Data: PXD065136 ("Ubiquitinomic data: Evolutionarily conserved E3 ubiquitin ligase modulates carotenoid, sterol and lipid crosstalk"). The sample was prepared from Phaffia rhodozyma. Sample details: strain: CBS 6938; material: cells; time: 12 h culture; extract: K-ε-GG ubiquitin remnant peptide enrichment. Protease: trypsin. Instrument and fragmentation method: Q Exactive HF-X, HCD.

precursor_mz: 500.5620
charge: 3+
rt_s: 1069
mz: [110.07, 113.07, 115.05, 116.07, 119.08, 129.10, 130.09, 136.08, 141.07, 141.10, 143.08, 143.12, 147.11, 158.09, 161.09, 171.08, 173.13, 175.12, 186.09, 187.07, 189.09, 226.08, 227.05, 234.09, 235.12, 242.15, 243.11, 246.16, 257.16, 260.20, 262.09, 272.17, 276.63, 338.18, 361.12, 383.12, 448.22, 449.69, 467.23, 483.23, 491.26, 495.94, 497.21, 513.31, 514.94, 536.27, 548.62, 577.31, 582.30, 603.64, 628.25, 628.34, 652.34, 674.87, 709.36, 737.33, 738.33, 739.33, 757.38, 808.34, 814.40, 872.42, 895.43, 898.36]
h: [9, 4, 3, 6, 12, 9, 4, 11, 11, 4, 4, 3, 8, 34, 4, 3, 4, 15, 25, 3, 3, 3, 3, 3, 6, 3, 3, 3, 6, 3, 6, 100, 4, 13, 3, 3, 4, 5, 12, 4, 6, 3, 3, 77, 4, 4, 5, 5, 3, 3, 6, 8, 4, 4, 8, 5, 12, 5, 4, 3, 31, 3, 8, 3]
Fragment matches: 110.07: imm H; 136.08: imm Y; 158.09: y1-NH3; 175.12: y1; 338.18: y2; 467.23: y3; 497.21: b5; 628.25: b6; 709.36: y4; 872.42: y5
Matches: {"SGTHNMYK[GG]EYR": 0.99}
Molecular formula: C63H94N20O21S
From protein: 60s ribosomal protein l20 (A0A0F7SYB0)
Protein positions: 125-135
Species: Phaffia rhodozyma
Observed mass: 1498.664 Da